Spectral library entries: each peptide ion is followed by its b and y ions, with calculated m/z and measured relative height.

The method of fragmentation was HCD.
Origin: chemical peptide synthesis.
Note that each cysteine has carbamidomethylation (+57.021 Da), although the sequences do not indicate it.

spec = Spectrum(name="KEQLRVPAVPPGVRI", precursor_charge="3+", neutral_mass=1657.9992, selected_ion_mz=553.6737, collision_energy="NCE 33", data=[(132.1019,18,"y1"),(258.1448,4,"b2"),(271.1765,16,"y5^2+"),(319.7029,95,"y6^2+"),(328.1979,5,"b5^2+"),(377.7321,4,"b6^2+"),(426.2585,5,"b7^2+"),(444.2929,5,"y4"),(461.7771,27,"b8^2+"),(511.3113,29,"b9^2+"),(541.3456,60,"y5"),(559.8376,3,"b10^2+"),(580.8668,3,"y11^2+"),(637.4088,5,"y12^2+"),(638.3984,100,"y6"),(655.3886,3,"b5"),(701.4380,29,"y13^2+"),(737.4669,2,"y7"),(754.4570,7,"b6"),(764.4595,4,"b14^2+"),(765.9594,40,"y14^2+"),(808.5040,4,"y8"),(922.5469,17,"b8"),(1021.6153,27,"b9")])

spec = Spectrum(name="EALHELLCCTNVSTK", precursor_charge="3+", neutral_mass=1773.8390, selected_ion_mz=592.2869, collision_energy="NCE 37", data=[(147.1128,47,"y1"),(201.0870,6,"b2"),(226.1186,8,"b4^2+"),(248.1605,35,"y2"),(335.1925,74,"y3"),(347.1819,5,"b6^2+"),(434.2609,21,"y4"),(451.2299,30,"b4"),(548.3038,29,"y5"),(580.2725,79,"b5"),(649.3515,65,"y6"),(693.3566,100,"b6"),(806.4407,34,"b7"),(809.3822,96,"y7"),(969.4128,23,"y8")])

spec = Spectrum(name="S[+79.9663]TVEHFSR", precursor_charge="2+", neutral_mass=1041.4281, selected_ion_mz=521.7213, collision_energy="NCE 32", data=[(175.1190,14,"y1"),(262.1510,25,"y2"),(269.0533,3,"b2"),(273.6428,24,"y4^2+"),(338.1641,14,"y5^2+"),(368.1217,4,"b3"),(387.6983,27,"y6^2+"),(409.2194,63,"y3"),(438.2221,13,"y7^2+"),(546.2783,76,"y4"),(675.3209,100,"y5"),(774.3893,19,"y6"),(875.4370,3,"y7")])

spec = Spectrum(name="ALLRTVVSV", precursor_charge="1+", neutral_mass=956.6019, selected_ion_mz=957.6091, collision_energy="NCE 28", data=[(185.1284,14,"b2"),(454.3136,100,"b4"),(555.3613,36,"b5"),(654.4297,40,"b6"),(660.4039,17,"y6"),(753.4981,63,"b7"),(840.5302,84,"b8")])

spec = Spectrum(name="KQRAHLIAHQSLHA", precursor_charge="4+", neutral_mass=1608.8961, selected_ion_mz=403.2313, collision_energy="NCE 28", data=[(227.1139,33,"y2"),(278.1479,22,"y5^2+"),(311.1826,22,"b5^2+"),(340.1979,17,"y3"),(346.6774,17,"y6^2+"),(352.5456,39,"b9^3+"),(367.7246,11,"b6^2+"),(395.2318,44,"b10^3+"),(424.2424,33,"b11^3+"),(427.2299,56,"y4"),(438.7379,22,"y8^2+"),(459.7852,56,"b8^2+"),(461.9371,17,"b12^3+"),(494.6077,100,"y13^3+"),(495.2800,44,"y9^2+"),(528.3147,39,"b9^2+"),(555.2885,39,"y5"),(635.8600,17,"b11^2+"),(692.4020,17,"b12^2+"),(918.5632,17,"b8")])

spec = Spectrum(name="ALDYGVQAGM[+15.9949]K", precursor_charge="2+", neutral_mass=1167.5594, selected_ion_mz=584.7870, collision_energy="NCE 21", data=[(147.1128,8,"y1"),(185.1284,90,"b2"),(294.1482,5,"y2"),(300.1554,97,"b3"),(351.1697,21,"y3"),(422.2068,29,"y4"),(463.2187,21,"b4"),(492.7264,47,"y9^2+"),(520.2402,14,"b5"),(549.2684,21,"y10^2+"),(550.2654,47,"y5"),(619.3086,22,"b6"),(649.3338,21,"y6"),(706.3552,91,"y7"),(747.3672,9,"b7"),(818.4043,8,"b8"),(869.4186,49,"y8"),(875.4258,2,"b9"),(984.4455,100,"y9"),(1022.4612,3,"b10")])

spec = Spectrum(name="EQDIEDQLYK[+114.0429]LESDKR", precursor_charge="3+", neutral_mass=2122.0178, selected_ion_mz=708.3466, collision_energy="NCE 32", data=[(175.1190,22,"y1"),(258.1085,10,"b2"),(303.2139,100,"y2"),(373.1354,31,"b3"),(374.2034,2,"y6^2+"),(418.2408,7,"y3"),(486.2195,15,"b4"),(495.2724,17,"y7^2+"),(505.2729,32,"y4"),(576.8040,26,"y8^2+"),(633.3461,19,"y9^2+"),(634.3155,59,"y5"),(697.3754,21,"y10^2+"),(745.3621,2,"b11^2+"),(747.3995,79,"y6"),(754.8888,42,"y11^2+"),(819.4101,71,"y12^2+"),(875.9521,21,"y13^2+"),(933.4656,37,"y14^2+"),(989.5374,60,"y7"),(1152.6007,61,"y8"),(1265.6848,19,"y9"),(1393.7434,3,"y10"),(1508.7704,5,"y11"),(1637.8130,3,"y12")])

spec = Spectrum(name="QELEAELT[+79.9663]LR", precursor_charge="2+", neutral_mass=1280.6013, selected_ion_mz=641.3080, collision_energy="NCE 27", data=[(175.1190,17,"y1"),(258.1085,46,"b2"),(288.2030,29,"y2"),(371.1925,15,"b3"),(469.2170,18,"y3"),(582.3011,31,"y4"),(711.3437,20,"y5"),(782.3808,100,"y6"),(911.4234,34,"y7"),(1024.5074,55,"y8")])

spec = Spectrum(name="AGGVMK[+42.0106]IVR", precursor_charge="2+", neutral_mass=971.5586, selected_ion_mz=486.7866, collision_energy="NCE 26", data=[(129.0659,7,"b2"),(175.1190,13,"y1"),(186.0873,12,"b3"),(274.1874,13,"y2"),(285.1557,15,"b4"),(344.7124,20,"y5^2+"),(387.2714,18,"y3"),(394.2466,7,"y6^2+"),(416.1962,3,"b5"),(422.7573,5,"y7^2+"),(451.2680,6,"y8^2+"),(557.3770,35,"y4"),(586.3018,3,"b6"),(688.4174,100,"y5"),(699.3858,3,"b7"),(787.4858,7,"y6"),(844.5073,14,"y7"),(901.5288,11,"y8")])